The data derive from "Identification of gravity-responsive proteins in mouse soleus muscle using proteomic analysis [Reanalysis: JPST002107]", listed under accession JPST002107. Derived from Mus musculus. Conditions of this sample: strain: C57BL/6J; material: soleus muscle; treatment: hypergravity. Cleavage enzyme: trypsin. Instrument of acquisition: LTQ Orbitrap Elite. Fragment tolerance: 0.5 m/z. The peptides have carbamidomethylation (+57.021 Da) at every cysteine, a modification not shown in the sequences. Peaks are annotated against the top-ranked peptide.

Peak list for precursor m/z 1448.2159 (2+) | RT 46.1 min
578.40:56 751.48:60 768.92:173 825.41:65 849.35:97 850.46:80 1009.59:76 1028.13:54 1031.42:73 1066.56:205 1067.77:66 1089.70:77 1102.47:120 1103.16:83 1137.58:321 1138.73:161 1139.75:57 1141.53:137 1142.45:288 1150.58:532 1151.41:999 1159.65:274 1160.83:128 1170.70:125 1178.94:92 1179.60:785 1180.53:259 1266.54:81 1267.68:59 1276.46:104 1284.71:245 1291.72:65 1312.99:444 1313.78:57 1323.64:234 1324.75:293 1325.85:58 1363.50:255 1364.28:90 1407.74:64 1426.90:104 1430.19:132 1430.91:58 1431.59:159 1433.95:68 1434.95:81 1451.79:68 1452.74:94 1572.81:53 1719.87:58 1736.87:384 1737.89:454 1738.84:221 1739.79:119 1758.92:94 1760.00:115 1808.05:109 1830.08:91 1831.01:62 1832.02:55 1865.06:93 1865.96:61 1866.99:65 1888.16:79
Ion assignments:
- 825.41: y9
- 1009.59: y11 +PS
- 1066.56: y12 +G
- 1137.58: y13 +A
- 1266.54: y14 +E
- 1323.64: y15 +G
- 1451.79: y16 +K
- 1736.87: y19 +P(+15.99)GD
- 1808.05: y20 +A
- 1865.06: y21 +G
- 1150.58: y26++
- 1312.99: y30++
- 1363.50: y31++ +T
- 1159.65: b14
- 1572.81: b18
- 1758.92: b20 +GE
- 1830.08: b21 +A
- 751.48: y8-NH3
- 1719.87: y19-NH3
- 578.40: b7-H2O
- 1141.53: y26-H2O++ or b14-H2O
- 1138.73: y13 iso1
- 1160.83: b14 iso1
- 1267.68: y14 iso1
- 1737.89: y19 iso1
- 1760.00: b20 iso1
- 1831.01: b21 iso1
- 1865.96: y21 iso1
Candidates:
* GLTGPIGPP(+15.99)GPAGAP(+15.99)GDKGEAGPSGPP(+15.99)GPTGAR: 30%
Neutral mass: 2894.417 Da